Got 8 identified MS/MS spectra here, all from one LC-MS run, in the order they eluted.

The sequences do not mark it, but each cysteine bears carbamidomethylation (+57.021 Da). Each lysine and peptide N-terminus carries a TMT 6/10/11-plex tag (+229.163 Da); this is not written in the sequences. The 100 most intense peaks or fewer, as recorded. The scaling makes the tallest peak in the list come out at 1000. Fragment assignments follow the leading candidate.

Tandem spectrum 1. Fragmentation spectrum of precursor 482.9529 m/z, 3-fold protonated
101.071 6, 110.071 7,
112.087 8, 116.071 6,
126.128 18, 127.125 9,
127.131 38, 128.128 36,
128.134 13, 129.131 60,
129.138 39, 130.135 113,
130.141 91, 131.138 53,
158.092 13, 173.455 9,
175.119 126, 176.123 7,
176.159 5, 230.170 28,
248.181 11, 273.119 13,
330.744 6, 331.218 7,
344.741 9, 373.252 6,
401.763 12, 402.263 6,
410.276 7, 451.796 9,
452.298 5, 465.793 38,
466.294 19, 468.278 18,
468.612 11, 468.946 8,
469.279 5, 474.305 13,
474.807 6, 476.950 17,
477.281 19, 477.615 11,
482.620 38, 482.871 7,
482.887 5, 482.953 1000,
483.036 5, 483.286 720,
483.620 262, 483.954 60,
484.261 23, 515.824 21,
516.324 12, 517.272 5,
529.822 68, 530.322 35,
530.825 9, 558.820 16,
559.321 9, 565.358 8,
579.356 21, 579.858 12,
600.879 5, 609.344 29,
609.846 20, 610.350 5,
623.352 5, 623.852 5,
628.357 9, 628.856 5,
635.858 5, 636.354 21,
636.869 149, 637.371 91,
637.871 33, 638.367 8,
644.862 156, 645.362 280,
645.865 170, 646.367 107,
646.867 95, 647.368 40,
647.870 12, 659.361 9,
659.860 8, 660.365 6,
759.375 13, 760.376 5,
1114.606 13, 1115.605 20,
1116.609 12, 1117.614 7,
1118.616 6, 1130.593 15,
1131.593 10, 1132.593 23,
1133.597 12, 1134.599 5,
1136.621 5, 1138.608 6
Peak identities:
m/z 101.071: imm(Q)
m/z 112.087: imm(R-NH3)
m/z 126.128: reporter ion
m/z 127.125: reporter ion
m/z 127.131: reporter ion
m/z 128.128: reporter ion
m/z 128.134: reporter ion
m/z 129.131: reporter ion
m/z 129.138: reporter ion
m/z 130.135: reporter ion
m/z 130.141: reporter ion
m/z 131.138: reporter ion
m/z 158.092: y1-NH3
m/z 175.119: y1
m/z 176.123: y1 isotope
m/z 230.170: tag ion
m/z 273.119: y2-NH3
m/z 331.218: b1
m/z 344.741: b2++
m/z 373.252: b3++
m/z 401.763: b4++
m/z 402.263: b4++ isotope
m/z 465.793: b5++
m/z 466.294: b5++ isotope
m/z 476.950: precursor-H2O+++
m/z 477.281: precursor-NH3+++
m/z 477.615: precursor-NH3+++ isotope
m/z 482.953: precursor+++
m/z 483.286: precursor+++ isotope
m/z 483.620: precursor+++ 2nd isotope
m/z 483.954: precursor+++ 3rd isotope
m/z 517.272: y4
m/z 529.822: b6++
m/z 530.322: b6++ isotope
m/z 530.825: b6++ 2nd isotope
m/z 558.820: y8++
m/z 559.321: y8++ isotope
m/z 579.356: b7++
m/z 579.858: b7++ isotope
m/z 628.357: b8-NH3++
m/z 628.856: b8-NH3++ isotope
m/z 636.869: b8++
m/z 637.371: b8++ isotope
m/z 637.871: b8++ 2nd isotope
m/z 638.367: b8++ 3rd isotope
m/z 759.375: y7
m/z 760.376: y7 isotope
Best match: TKGGQQVDR
Estimated confidence: confident, 99%
Explained intensity: 71%; Cleavages seen: 8 of 8; Protein match: Protein phosphatase Slingshot homolog 3 (SSH3, Q8TE77); Species: Homo sapiens

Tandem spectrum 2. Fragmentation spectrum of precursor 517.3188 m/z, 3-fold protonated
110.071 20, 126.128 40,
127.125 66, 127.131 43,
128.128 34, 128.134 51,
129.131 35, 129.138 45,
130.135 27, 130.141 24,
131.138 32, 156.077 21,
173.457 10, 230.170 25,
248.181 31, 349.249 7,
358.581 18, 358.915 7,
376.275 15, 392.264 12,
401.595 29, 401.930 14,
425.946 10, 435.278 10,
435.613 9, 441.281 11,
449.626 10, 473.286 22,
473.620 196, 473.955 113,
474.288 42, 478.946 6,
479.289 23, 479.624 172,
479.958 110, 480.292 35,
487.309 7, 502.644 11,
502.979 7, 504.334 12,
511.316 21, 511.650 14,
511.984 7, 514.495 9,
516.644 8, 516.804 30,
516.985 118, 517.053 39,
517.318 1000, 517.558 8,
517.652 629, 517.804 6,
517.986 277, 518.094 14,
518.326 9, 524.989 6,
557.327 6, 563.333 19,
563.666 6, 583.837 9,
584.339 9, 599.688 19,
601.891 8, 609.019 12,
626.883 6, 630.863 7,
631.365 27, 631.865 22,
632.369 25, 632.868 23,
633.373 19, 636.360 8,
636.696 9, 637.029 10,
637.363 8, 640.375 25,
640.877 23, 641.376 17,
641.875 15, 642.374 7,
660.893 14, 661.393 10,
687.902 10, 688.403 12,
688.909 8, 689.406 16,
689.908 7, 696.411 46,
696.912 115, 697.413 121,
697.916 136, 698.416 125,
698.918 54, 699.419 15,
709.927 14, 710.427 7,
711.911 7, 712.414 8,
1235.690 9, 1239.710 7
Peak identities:
m/z 126.128: reporter ion
m/z 127.125: reporter ion
m/z 127.131: reporter ion
m/z 128.128: reporter ion
m/z 128.134: reporter ion
m/z 129.131: reporter ion
m/z 129.138: reporter ion
m/z 130.135: reporter ion
m/z 130.141: reporter ion
m/z 131.138: reporter ion
m/z 230.170: tag ion
m/z 511.316: precursor-H2O+++
m/z 511.650: precursor-H2O+++ isotope
m/z 511.984: precursor-H2O+++ 2nd isotope
m/z 517.318: precursor+++
m/z 517.652: precursor+++ isotope
m/z 517.986: precursor+++ 2nd isotope
m/z 601.891: b4++
m/z 709.927: b6++
m/z 710.427: b6++ isotope
Best match: KKEETDL
Estimated confidence: fairly confident, 90%
Explained intensity: 51%; Cleavages seen: 2 of 6; Protein match: Solute carrier organic anion transporter family member 6A1 (SLCO6A1, Q86UG4); Species: Homo sapiens

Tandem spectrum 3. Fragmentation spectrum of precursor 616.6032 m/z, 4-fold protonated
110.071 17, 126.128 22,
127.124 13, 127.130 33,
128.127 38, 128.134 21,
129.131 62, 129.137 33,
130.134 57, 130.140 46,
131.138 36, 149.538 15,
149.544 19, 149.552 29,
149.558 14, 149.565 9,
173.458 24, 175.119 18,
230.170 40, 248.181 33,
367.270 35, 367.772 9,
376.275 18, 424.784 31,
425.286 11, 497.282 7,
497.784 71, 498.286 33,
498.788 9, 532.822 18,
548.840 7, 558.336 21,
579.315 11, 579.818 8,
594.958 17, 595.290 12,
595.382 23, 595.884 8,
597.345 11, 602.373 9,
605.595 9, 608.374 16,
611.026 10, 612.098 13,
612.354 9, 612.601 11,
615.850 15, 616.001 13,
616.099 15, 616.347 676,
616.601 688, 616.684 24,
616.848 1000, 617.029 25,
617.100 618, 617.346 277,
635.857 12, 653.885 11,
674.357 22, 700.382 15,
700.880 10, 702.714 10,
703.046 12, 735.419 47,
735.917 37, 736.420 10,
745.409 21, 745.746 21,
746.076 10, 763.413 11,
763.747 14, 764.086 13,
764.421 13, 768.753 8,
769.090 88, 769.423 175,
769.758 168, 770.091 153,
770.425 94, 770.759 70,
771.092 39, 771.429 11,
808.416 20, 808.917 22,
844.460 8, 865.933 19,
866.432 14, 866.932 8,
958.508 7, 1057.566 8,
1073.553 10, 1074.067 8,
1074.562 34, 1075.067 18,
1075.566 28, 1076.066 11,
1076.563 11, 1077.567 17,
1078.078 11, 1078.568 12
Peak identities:
m/z 126.128: reporter ion
m/z 127.124: reporter ion
m/z 127.130: reporter ion
m/z 128.127: reporter ion
m/z 128.134: reporter ion
m/z 129.131: reporter ion
m/z 129.137: reporter ion
m/z 130.134: reporter ion
m/z 130.140: reporter ion
m/z 131.138: reporter ion
m/z 230.170: tag ion
m/z 367.270: y2++
m/z 367.772: y2++ isotope
m/z 376.275: y1
m/z 424.784: y3++
m/z 425.286: y3++ isotope
m/z 497.784: b4++
m/z 498.286: b4++ isotope
m/z 498.788: b4++ 2nd isotope
m/z 532.822: y5++
m/z 579.315: b5++
m/z 579.818: b5++ isotope
m/z 597.345: y6++
m/z 612.098: precursor-H2O++++
m/z 612.354: precursor-H2O++++ isotope
m/z 612.601: precursor-H2O++++ 2nd isotope
m/z 616.601: precursor++++
m/z 616.848: precursor++++ isotope
m/z 617.100: precursor++++ 2nd isotope
m/z 617.346: precursor++++ 3rd isotope
m/z 635.857: b6++
m/z 653.885: y7++
m/z 700.382: b7++
m/z 700.880: b7++ isotope
m/z 735.419: y8++
m/z 735.917: y8++ isotope
m/z 736.420: y8++ 2nd isotope
m/z 808.416: b9++
m/z 808.917: b9++ isotope
m/z 865.933: b10++
m/z 866.432: b10++ isotope
m/z 866.932: b10++ 2nd isotope
Best match: YKEDYIETDDKK
Estimated confidence: confident, 99%
Explained intensity: 61%; Cleavages seen: 7 of 11; Protein match: Serine/threonine-protein kinase LMTK2 (LMTK2, Q8IWU2); Species: Homo sapiens

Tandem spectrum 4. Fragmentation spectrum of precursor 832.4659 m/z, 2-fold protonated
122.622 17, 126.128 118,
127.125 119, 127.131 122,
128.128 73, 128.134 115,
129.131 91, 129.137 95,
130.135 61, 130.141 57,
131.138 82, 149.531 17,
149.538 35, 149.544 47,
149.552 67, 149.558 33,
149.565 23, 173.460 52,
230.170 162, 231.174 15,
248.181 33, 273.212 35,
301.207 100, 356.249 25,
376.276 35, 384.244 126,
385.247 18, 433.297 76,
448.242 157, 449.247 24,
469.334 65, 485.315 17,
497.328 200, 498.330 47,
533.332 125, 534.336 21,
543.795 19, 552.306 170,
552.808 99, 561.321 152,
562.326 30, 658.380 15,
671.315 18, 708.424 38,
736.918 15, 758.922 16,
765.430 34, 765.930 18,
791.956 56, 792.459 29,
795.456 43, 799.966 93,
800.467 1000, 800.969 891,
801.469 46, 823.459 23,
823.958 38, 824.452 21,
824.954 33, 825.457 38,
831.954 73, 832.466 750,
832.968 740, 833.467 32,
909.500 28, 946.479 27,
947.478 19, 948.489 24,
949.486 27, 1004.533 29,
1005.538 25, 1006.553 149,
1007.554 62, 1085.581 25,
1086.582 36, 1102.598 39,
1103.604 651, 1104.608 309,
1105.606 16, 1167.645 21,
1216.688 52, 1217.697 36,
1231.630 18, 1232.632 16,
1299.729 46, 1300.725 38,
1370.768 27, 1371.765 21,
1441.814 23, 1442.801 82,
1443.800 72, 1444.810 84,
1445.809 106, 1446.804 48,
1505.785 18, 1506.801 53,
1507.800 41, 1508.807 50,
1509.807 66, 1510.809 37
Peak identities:
m/z 126.128: reporter ion
m/z 127.125: reporter ion
m/z 127.131: reporter ion
m/z 128.128: reporter ion
m/z 128.134: reporter ion
m/z 129.131: reporter ion
m/z 129.137: reporter ion
m/z 130.135: reporter ion
m/z 130.141: reporter ion
m/z 131.138: reporter ion
m/z 230.170: tag ion
m/z 231.174: tag ion isotope
m/z 273.212: a1
m/z 301.207: b1
m/z 376.276: y1
m/z 384.244: b2-CH4SO
m/z 385.247: b2-CH4SO isotope
m/z 433.297: y2
m/z 448.242: b2
m/z 449.247: b2 isotope
m/z 497.328: b3-CH4SO
m/z 498.330: b3-CH4SO isotope
m/z 533.332: a3
m/z 534.336: a3 isotope
m/z 543.795: y8-NH3++
m/z 552.306: y8++
m/z 552.808: y8++ isotope
m/z 561.321: b3
m/z 562.326: b3 isotope
m/z 658.380: b4
m/z 671.315: internal PPNSFQ
m/z 708.424: y4
m/z 795.456: y5
m/z 800.467: precursor-CH4SO++
m/z 800.969: precursor-CH4SO++ isotope
m/z 801.469: precursor-CH4SO++ 2nd isotope
m/z 823.459: precursor-H2O++
m/z 823.958: precursor-NH3++
m/z 832.466: precursor++
m/z 832.968: precursor++ isotope
m/z 833.467: precursor++ 2nd isotope
m/z 909.500: y6
m/z 1006.553: y7
m/z 1007.554: y7 isotope
m/z 1086.582: y8-NH3
m/z 1103.604: y8
m/z 1104.608: y8 isotope
m/z 1105.606: y8 2nd isotope
m/z 1216.688: y9
m/z 1217.697: y9 isotope
m/z 1231.630: b9
m/z 1232.632: b9 isotope
m/z 1299.729: y10-CH4SO
m/z 1300.725: y10-CH4SO isotope
Best match: AM[Oxidation]LPPNSFQGK
Estimated confidence: confident, 99%
Explained intensity: 81%; Cleavages seen: 9 of 10; Protein match: 2,4-dienoyl-CoA reductase [(3E)-enoyl-CoA-producing], mitochondrial (DECR1, Q16698); Species: Homo sapiens

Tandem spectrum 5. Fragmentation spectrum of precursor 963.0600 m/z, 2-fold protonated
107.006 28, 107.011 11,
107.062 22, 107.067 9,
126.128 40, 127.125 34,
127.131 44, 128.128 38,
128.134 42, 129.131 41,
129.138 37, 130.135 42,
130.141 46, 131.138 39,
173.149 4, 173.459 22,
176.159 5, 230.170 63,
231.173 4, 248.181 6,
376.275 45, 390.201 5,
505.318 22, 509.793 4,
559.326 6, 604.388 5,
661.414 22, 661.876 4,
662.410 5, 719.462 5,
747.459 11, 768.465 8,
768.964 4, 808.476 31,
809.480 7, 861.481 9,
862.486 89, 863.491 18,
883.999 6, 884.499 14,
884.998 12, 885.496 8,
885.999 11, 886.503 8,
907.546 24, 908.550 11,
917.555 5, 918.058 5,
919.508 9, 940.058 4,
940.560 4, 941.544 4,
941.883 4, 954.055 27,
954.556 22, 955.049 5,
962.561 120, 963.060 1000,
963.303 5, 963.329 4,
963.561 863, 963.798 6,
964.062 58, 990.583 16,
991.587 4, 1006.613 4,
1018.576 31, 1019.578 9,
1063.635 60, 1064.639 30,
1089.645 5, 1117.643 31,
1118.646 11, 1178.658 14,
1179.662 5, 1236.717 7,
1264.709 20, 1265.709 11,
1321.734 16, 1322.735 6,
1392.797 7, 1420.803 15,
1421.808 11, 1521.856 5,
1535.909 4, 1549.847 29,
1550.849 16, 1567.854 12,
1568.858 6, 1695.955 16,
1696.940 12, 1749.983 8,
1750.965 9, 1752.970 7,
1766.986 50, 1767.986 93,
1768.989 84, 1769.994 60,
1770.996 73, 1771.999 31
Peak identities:
m/z 126.128: reporter ion
m/z 127.125: reporter ion
m/z 127.131: reporter ion
m/z 128.128: reporter ion
m/z 128.134: reporter ion
m/z 129.131: reporter ion
m/z 129.138: reporter ion
m/z 130.135: reporter ion
m/z 130.141: reporter ion
m/z 131.138: reporter ion
m/z 230.170: tag ion
m/z 231.173: tag ion isotope
m/z 376.275: y1
m/z 390.201: b1
m/z 505.318: y2
m/z 509.793: b5++
m/z 559.326: b6++
m/z 604.388: y3
m/z 661.414: y4
m/z 719.462: a2
m/z 747.459: b2
m/z 768.465: y10++
m/z 768.964: y10++ isotope
m/z 808.476: y5
m/z 809.480: y5 isotope
m/z 862.486: b3
m/z 863.491: b3 isotope
m/z 907.546: y6
m/z 908.550: y6 isotope
m/z 919.508: b4
m/z 954.055: precursor-H2O++
m/z 954.556: precursor-H2O++ isotope
m/z 963.060: precursor++
m/z 963.561: precursor++ isotope
m/z 964.062: precursor++ 2nd isotope
m/z 990.583: a5
m/z 991.587: a5 isotope
m/z 1006.613: y7
m/z 1018.576: b5
m/z 1019.578: b5 isotope
m/z 1063.635: y8
m/z 1064.639: y8 isotope
m/z 1089.645: a6
m/z 1117.643: b6
m/z 1118.646: b6 isotope
m/z 1178.658: y9
m/z 1179.662: y9 isotope
m/z 1236.717: a7
m/z 1264.709: b7
m/z 1265.709: b7 isotope
m/z 1321.734: b8
m/z 1322.735: b8 isotope
m/z 1420.803: b9
m/z 1421.808: b9 isotope
m/z 1521.856: a10
m/z 1535.909: y10
m/z 1549.847: b10
m/z 1550.849: b10 isotope
Best match: CKDGVVFGVEK
Estimated confidence: confident, 99%
Explained intensity: 79%; Cleavages seen: 10 of 10; Protein match: Proteasome subunit alpha type-3 (PSMA3, P25788); Species: Homo sapiens

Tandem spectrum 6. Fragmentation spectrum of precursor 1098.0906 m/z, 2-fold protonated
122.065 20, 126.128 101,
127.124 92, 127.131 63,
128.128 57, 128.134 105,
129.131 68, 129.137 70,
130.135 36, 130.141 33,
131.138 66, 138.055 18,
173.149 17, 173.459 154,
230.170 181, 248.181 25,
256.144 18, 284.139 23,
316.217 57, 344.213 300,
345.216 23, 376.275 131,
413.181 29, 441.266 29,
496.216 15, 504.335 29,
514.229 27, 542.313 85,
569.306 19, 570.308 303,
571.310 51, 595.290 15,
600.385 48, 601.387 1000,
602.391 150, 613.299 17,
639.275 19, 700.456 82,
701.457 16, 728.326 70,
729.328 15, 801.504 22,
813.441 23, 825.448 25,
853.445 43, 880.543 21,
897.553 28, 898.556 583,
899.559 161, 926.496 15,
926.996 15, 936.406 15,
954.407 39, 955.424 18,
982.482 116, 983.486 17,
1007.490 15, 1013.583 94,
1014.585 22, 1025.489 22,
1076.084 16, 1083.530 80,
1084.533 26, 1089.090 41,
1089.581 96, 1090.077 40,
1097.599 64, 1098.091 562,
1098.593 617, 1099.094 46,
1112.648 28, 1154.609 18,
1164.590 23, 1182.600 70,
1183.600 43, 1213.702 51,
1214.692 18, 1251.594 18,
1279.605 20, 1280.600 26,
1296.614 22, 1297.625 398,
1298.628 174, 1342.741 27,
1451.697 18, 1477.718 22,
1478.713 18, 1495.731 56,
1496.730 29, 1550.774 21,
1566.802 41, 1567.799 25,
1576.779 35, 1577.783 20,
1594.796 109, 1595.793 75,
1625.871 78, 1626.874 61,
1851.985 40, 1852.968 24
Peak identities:
m/z 126.128: reporter ion
m/z 127.124: reporter ion
m/z 127.131: reporter ion
m/z 128.128: reporter ion
m/z 128.134: reporter ion
m/z 129.131: reporter ion
m/z 129.137: reporter ion
m/z 130.135: reporter ion
m/z 130.141: reporter ion
m/z 131.138: reporter ion
m/z 230.170: tag ion
m/z 256.144: internal PW-CO
m/z 284.139: internal PW
m/z 316.217: a1
m/z 344.213: b1
m/z 345.216: b1 isotope
m/z 376.275: y1
m/z 413.181: internal EPW
m/z 441.266: b2
m/z 504.335: y2
m/z 514.229: internal PWET
m/z 542.313: a3
m/z 570.308: b3
m/z 571.310: b3 isotope
m/z 601.387: y3
m/z 602.391: y3 isotope
m/z 613.299: internal PWETV
m/z 639.275: internal PEPWE
m/z 700.456: y4
m/z 701.457: y4 isotope
m/z 728.326: internal PWETVD
m/z 729.328: internal PWETVD isotope
m/z 801.504: y5
m/z 813.441: y12++
m/z 825.448: a5
m/z 853.445: b5
m/z 880.543: y6-H2O
m/z 898.556: y6
m/z 899.559: y6 isotope
m/z 926.496: y14++
m/z 926.996: y14++ isotope
m/z 982.482: b6
m/z 983.486: b6 isotope
m/z 1013.583: y7
m/z 1014.585: y7 isotope
m/z 1083.530: b7
m/z 1084.533: b7 isotope
m/z 1089.090: precursor-H2O++
m/z 1089.581: precursor-NH3++
m/z 1090.077: precursor-NH3++ isotope
m/z 1098.091: precursor++
m/z 1098.593: precursor++ isotope
m/z 1099.094: precursor++ 2nd isotope
m/z 1112.648: y8
m/z 1154.609: a8
m/z 1164.590: b8-H2O
m/z 1182.600: b8
m/z 1183.600: b8 isotope
m/z 1213.702: y9
m/z 1279.605: b9-H2O
m/z 1280.600: b9-NH3
m/z 1297.625: b9
m/z 1298.628: b9 isotope
m/z 1342.741: y10
m/z 1477.718: b11-H2O
m/z 1478.713: b11-H2O isotope
m/z 1495.731: b11
m/z 1496.730: b11 isotope
m/z 1566.802: a12
m/z 1567.799: a12 isotope
m/z 1576.779: b12-H2O
m/z 1577.783: b12-H2O isotope
m/z 1594.796: b12
m/z 1595.793: b12 isotope
m/z 1625.871: y12
m/z 1626.874: y12 isotope
m/z 1851.985: y14
Best match: NPEPWETVDPTVPQK
Estimated confidence: confident, 99%
Explained intensity: 92%; Cleavages seen: 13 of 14; Protein match: Normal mucosa of esophagus-specific gene 1 protein (NMES1, Q9C002); Species: Homo sapiens

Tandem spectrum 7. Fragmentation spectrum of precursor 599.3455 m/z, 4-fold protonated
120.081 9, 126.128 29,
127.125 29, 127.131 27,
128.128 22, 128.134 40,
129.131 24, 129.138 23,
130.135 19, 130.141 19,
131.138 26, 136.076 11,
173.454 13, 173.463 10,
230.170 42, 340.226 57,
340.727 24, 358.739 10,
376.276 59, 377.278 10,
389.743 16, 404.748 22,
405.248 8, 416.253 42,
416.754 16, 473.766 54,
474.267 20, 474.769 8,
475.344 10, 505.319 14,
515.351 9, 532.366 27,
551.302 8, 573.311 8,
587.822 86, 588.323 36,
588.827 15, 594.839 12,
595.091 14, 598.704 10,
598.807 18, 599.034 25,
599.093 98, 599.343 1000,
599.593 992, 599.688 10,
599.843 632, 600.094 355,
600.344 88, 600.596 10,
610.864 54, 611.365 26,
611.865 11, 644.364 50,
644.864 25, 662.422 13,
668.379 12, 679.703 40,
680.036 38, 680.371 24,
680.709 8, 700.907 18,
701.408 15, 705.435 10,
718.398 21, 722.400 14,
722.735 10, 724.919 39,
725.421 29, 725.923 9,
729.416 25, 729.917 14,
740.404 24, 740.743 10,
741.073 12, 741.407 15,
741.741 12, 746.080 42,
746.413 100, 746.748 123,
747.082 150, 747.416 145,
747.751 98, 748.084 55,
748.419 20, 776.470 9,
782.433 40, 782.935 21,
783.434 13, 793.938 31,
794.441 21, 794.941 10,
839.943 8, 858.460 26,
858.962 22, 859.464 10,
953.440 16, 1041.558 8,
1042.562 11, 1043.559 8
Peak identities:
m/z 120.081: imm(F)
m/z 126.128: reporter ion
m/z 127.125: reporter ion
m/z 127.131: reporter ion
m/z 128.128: reporter ion
m/z 128.134: reporter ion
m/z 129.131: reporter ion
m/z 129.138: reporter ion
m/z 130.135: reporter ion
m/z 130.141: reporter ion
m/z 131.138: reporter ion
m/z 230.170: tag ion
m/z 340.226: y3++
m/z 340.727: y3++ isotope
m/z 358.739: b2++
m/z 376.276: y1
m/z 377.278: y1 isotope
m/z 404.748: y4++
m/z 405.248: y4++ isotope
m/z 416.253: b3++
m/z 416.754: b3++ isotope
m/z 473.766: b4++
m/z 474.267: b4++ isotope
m/z 474.769: b4++ 2nd isotope
m/z 515.351: y2-NH3
m/z 587.822: b6++
m/z 588.323: b6++ isotope
m/z 588.827: b6++ 2nd isotope
m/z 594.839: precursor-H2O++++
m/z 595.091: precursor-NH3++++
m/z 599.343: precursor++++
m/z 599.593: precursor++++ isotope
m/z 599.843: precursor++++ 2nd isotope
m/z 600.094: precursor++++ 3rd isotope
m/z 610.864: y8++
m/z 611.365: y8++ isotope
m/z 611.865: y8++ 2nd isotope
m/z 644.364: b7++
m/z 644.864: b7++ isotope
m/z 662.422: y3-NH3
m/z 668.379: y9++
m/z 700.907: b8++
m/z 701.408: b8++ isotope
m/z 724.919: y10++
m/z 725.421: y10++ isotope
m/z 725.923: y10++ 2nd isotope
m/z 729.416: b9++
m/z 729.917: b9++ isotope
m/z 782.433: y11++
m/z 782.935: y11++ isotope
m/z 783.434: y11++ 2nd isotope
m/z 793.938: b10++
m/z 794.441: b10++ isotope
m/z 794.941: b10++ 2nd isotope
m/z 839.943: y12++
m/z 858.460: b11++
m/z 858.962: b11++ isotope
m/z 859.464: b11++ 2nd isotope
Best match: KEDDIDLLGEEFRK
Estimated confidence: confident, 99%
Explained intensity: 76%; Cleavages seen: 11 of 13; Protein match: Meiosis-specific nuclear structural protein 1 (MNS1, Q8NEH6); Species: Homo sapiens

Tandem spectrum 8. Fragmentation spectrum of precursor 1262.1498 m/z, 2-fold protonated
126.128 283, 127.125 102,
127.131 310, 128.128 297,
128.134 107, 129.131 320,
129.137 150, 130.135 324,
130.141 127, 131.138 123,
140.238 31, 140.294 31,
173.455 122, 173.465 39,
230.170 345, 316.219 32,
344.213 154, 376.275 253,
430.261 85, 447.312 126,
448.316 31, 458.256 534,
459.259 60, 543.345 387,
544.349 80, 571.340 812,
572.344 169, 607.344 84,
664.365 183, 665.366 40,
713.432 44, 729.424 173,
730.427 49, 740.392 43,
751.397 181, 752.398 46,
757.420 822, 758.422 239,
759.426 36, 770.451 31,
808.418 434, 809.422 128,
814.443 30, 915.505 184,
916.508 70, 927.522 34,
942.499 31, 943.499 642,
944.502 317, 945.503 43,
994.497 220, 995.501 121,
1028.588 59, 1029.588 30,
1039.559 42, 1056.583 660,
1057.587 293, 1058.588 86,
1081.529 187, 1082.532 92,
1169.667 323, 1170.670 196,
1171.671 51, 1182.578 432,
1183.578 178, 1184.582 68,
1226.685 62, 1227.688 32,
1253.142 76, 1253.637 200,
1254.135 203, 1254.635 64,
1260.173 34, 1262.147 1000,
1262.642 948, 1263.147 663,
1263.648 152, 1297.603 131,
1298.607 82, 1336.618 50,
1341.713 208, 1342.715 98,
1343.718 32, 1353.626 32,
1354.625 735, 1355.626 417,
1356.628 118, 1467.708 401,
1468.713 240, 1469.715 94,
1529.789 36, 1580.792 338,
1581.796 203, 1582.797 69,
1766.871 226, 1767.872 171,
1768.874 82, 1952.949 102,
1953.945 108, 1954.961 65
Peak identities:
m/z 126.128: reporter ion
m/z 127.125: reporter ion
m/z 127.131: reporter ion
m/z 128.128: reporter ion
m/z 128.134: reporter ion
m/z 129.131: reporter ion
m/z 129.137: reporter ion
m/z 130.135: reporter ion
m/z 130.141: reporter ion
m/z 131.138: reporter ion
m/z 230.170: tag ion
m/z 316.219: a1
m/z 344.213: b1
m/z 376.275: y1
m/z 430.261: a2
m/z 447.312: y2
m/z 448.316: y2 isotope
m/z 458.256: b2
m/z 459.259: b2 isotope
m/z 543.345: a3
m/z 544.349: a3 isotope
m/z 571.340: b3
m/z 572.344: b3 isotope
m/z 607.344: y3
m/z 664.365: y4
m/z 665.366: y4 isotope
m/z 729.424: a4
m/z 730.427: a4 isotope
m/z 740.392: b4-NH3
m/z 751.397: y5
m/z 752.398: y5 isotope
m/z 757.420: b4
m/z 758.422: b4 isotope
m/z 759.426: b4 2nd isotope
m/z 808.418: y6
m/z 809.422: y6 isotope
m/z 915.505: a5
m/z 916.508: a5 isotope
m/z 943.499: b5
m/z 944.502: b5 isotope
m/z 945.503: b5 2nd isotope
m/z 994.497: y7
m/z 995.501: y7 isotope
m/z 1028.588: a6
m/z 1029.588: a6 isotope
m/z 1039.559: b6-NH3
m/z 1056.583: b6
m/z 1057.587: b6 isotope
m/z 1058.588: b6 2nd isotope
m/z 1081.529: y8
m/z 1082.532: y8 isotope
m/z 1169.667: b7
m/z 1170.670: b7 isotope
m/z 1171.671: b7 2nd isotope
m/z 1182.578: y9
m/z 1183.578: y9 isotope
m/z 1184.582: y9 2nd isotope
m/z 1226.685: b8
m/z 1227.688: b8 isotope
m/z 1253.142: precursor-H2O++
m/z 1253.637: precursor-NH3++
m/z 1254.135: precursor-NH3++ isotope
m/z 1254.635: precursor-NH3++ 2nd isotope
m/z 1262.147: precursor++
m/z 1262.642: precursor++ isotope
m/z 1263.147: precursor++ 2nd isotope
m/z 1263.648: precursor++ 3rd isotope
m/z 1297.603: y10
m/z 1298.607: y10 isotope
m/z 1336.618: y11-H2O
m/z 1341.713: b9
m/z 1342.715: b9 isotope
m/z 1343.718: b9 2nd isotope
m/z 1354.625: y11
m/z 1355.626: y11 isotope
m/z 1356.628: y11 2nd isotope
m/z 1467.708: y12
m/z 1468.713: y12 isotope
m/z 1469.715: y12 2nd isotope
m/z 1529.789: b11
m/z 1580.792: y13
m/z 1581.796: y13 isotope
m/z 1582.797: y13 2nd isotope
m/z 1766.871: y14
m/z 1767.872: y14 isotope
m/z 1768.874: y14 2nd isotope
m/z 1952.949: y15
m/z 1953.945: y15 isotope
m/z 1954.961: y15 2nd isotope
Best match: NNIWWLIGDTSWGSGCAK
Estimated confidence: confident, 99%
Explained intensity: 98%; Cleavages seen: 17 of 17; Protein match: Transmembrane protease serine 2 (TMPRSS2, O15393); Species: Homo sapiens

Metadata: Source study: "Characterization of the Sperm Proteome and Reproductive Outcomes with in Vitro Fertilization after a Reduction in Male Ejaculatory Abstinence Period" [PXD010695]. The biological material was derived from Homo sapiens. Experimental condition: material: sperm from semen; clinical group: normal. Digestion of the proteins employed trypsin. Mass spectrometer: Orbitrap Fusion. Fragmentation method: HCD.